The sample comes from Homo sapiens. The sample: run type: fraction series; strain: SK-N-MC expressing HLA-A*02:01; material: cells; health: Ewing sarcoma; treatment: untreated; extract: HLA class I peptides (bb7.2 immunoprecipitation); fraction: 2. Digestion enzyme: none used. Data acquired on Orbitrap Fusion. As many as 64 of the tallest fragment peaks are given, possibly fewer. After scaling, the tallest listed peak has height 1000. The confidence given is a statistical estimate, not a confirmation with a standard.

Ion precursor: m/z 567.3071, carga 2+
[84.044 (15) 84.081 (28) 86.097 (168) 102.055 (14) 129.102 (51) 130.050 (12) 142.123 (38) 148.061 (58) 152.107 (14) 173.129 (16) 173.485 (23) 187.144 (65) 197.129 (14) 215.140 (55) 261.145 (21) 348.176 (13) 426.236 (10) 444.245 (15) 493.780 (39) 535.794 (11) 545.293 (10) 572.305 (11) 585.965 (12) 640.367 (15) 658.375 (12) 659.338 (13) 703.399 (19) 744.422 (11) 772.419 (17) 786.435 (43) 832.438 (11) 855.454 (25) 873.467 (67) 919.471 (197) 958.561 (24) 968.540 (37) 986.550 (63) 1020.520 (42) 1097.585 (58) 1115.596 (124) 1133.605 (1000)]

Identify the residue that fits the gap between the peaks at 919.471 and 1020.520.
Subtraction gives 101.049, which matches the residue mass of threonine (T) (101.048).

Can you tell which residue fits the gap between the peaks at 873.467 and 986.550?
They sit 113.083 apart, and that matches leucine or isoleucine (L/I) (residue mass 113.084).

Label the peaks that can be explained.
148.061 is y1 +E; 261.145 is y2 +L; 348.176 is y3 +S; 703.399 is y6 +KVQ; 832.438 is y7 +E; 919.471 is y8 +S; 1020.520 is y9 +T; 215.140 is b2 +LT; 658.375 is b6; 786.435 is b7 +Q; 873.467 is b8 +S; 986.550 is b9 +L; 493.780 is b9++; 130.050 is y1-H2O; 197.129 is b2-H2O; 640.367 is b6-H2O; 855.454 is b8-H2O; 968.540 is b9-H2O; 187.144 is a2; 958.561 is a9; 1133.605 is p; 444.245 is internal SEKV; 84.044 is Imm-E-H2O; 84.081 is Imm-K-NH3; 86.097 is Imm-L/I; 102.055 is Imm-E

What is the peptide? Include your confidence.
1. LTSEKVQSLE, almost certain